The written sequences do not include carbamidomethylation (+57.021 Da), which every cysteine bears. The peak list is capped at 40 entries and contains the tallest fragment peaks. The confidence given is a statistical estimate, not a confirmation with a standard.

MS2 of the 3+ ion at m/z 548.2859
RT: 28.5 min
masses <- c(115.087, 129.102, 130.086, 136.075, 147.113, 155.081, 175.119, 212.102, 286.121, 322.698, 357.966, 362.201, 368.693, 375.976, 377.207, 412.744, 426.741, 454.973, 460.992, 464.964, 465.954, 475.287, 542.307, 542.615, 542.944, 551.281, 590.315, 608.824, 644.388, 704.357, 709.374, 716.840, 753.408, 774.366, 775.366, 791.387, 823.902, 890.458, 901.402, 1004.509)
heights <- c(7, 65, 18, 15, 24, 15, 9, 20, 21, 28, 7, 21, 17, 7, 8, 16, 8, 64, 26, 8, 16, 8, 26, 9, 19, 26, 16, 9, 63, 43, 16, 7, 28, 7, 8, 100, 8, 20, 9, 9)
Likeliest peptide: KKPGMPNVSNDLSQK
Confidence: 0.90
Theoretical neutral mass: 1641.8508 Da
Matched intensity: 61%
Protein: Histone acetyltransferase p300 (EP300, Q09472)
Position in protein: 1569-1583
Order not shown by the fragments: P3-M5, S13-Q14
Matched peaks:
129.102 b2²⁺
130.086 y1-NH3
147.113 y1
155.081 PG internal
212.102 PN internal
286.121 PGM internal
362.201 y3
368.693 b7-NH3²⁺
377.207 b7²⁺
426.741 b8²⁺
475.287 y4
542.307 b5
542.615 precursor-NH3³⁺
551.281 y10²⁺
590.315 y5
704.357 y6
753.408 b7
774.366 y7-NH3
775.366 y7-NH3 M+1
791.387 y7
890.458 y8
1004.509 y9

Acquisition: Organism: Homo sapiens. The protease used was trypsin. Precursor fragmentation: HCD.